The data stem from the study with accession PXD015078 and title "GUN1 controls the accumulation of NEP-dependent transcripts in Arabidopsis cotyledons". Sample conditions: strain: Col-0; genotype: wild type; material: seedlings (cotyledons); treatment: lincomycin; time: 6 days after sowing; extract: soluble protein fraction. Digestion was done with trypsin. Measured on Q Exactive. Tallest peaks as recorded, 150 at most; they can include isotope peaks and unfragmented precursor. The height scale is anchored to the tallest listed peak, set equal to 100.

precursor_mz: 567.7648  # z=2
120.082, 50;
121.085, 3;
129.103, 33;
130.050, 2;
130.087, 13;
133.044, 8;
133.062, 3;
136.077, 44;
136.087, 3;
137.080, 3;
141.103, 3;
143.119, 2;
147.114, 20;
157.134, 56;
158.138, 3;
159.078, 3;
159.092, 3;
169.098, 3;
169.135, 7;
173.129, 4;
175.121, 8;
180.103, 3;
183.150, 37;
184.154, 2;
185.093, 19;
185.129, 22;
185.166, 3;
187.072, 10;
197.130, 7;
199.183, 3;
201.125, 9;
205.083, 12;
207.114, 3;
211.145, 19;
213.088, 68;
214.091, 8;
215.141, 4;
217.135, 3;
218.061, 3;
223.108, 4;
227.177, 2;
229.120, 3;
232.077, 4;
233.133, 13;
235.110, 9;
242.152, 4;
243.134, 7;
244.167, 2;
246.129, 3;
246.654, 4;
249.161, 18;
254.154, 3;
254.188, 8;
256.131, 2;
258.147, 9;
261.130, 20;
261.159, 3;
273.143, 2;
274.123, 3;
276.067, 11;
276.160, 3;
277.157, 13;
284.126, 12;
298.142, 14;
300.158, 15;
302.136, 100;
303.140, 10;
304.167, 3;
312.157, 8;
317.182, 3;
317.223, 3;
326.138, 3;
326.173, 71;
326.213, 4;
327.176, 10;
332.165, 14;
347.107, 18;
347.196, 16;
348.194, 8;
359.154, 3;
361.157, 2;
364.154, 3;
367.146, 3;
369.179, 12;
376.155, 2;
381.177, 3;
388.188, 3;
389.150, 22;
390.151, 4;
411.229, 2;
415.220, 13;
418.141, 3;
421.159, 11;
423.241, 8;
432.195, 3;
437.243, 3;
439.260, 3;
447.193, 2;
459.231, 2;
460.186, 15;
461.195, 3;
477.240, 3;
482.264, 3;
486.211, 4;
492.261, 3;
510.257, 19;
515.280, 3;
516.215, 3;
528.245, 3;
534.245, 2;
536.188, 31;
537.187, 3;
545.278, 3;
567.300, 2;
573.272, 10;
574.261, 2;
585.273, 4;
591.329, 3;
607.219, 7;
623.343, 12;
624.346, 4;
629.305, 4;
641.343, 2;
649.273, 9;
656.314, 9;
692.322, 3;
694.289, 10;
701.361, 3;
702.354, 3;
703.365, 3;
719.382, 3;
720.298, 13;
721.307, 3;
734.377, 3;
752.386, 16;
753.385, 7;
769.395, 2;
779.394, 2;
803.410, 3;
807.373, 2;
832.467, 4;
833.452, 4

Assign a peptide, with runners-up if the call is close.
AIDC(cam)IM(ox)LPDA
Confidence in the match: near certain, 99%

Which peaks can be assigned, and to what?
133.044 [imm. C(cam)]; 157.134 [a2]; 158.138 [a2 iso1]; 185.129 [b2]; 187.072 [y2-H2O]; 205.083 [y2]; 284.126 [y3-H2O]; 300.158 [b3]; 302.136 [y3]; 303.140 [y3 iso1]; 326.173 [LPD internal]; 327.176 [LPD internal iso1]; 389.150 [IDC(cam) internal]; 390.151 [IDC(cam) internal iso1]; 415.220 [y4]; 421.159 [C(cam)IM(ox) internal]; 432.195 [a4]; 460.186 [b4]; 534.245 [C(cam)IM(ox)L internal]; 536.188 [DC(cam)IM(ox) internal]; 537.187 [DC(cam)IM(ox) internal iso1]; 545.278 [a5]; 573.272 [b5]; 656.314 [b6-CH4SO]; 769.395 [b7-CH4SO]

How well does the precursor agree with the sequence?
Calculated m/z 567.7621 implies an error of +4.7 ppm.

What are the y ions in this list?
y2, y3 and y4.

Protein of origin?
ATP-citrate synthase alpha chain protein 3 (ACLA-3, O80526), residues 415 to 424 (not unique: other genes encoding it, 3).

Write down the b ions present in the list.
b2, b3, b4 and b5.